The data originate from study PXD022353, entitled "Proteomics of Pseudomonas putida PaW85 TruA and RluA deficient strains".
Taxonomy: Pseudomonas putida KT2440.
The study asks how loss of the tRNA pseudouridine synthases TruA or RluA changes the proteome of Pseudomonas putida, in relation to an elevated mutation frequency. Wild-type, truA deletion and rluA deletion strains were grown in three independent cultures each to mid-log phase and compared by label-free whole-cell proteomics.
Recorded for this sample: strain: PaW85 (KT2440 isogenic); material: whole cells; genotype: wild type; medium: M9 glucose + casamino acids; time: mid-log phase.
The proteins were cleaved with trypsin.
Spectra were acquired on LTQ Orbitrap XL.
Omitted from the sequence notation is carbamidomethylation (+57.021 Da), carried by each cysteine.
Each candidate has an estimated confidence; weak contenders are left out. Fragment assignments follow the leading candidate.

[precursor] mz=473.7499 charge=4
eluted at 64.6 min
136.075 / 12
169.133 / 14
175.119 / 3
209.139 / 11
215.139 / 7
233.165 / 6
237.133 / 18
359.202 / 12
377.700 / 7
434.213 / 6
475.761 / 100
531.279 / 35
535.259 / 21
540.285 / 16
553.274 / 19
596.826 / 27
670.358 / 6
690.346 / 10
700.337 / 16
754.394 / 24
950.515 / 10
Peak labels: 475.761 (y(8)++), 531.279 (y(9)-H2O++), 596.826 (y(10)++), 754.394 (y(6)), 535.259 (b(6)-H2O), 553.274 (b(6)), 237.133 (b(2)), 700.337 (b(7)), 540.285 (y(9)++), 209.139 (a(2)), 950.515 (y(8)), 377.700 (y(6)++), 434.213 (b(5)-H2O), 670.358 (y(11)++)
Rank 1: HVGGTTFLEPVGHRQEK [90%]
Chemical formula: C83H130N26O25
Calculated monoisotopic mass: 1890.9700 Da
Backbone bonds with an ion: 6 of 16
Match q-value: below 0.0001
Species: Pseudomonas putida
Observed mass: 1890.970 Da
Stretches of unproven order: H1-V2, G3-T6, P10-V11, G12-K17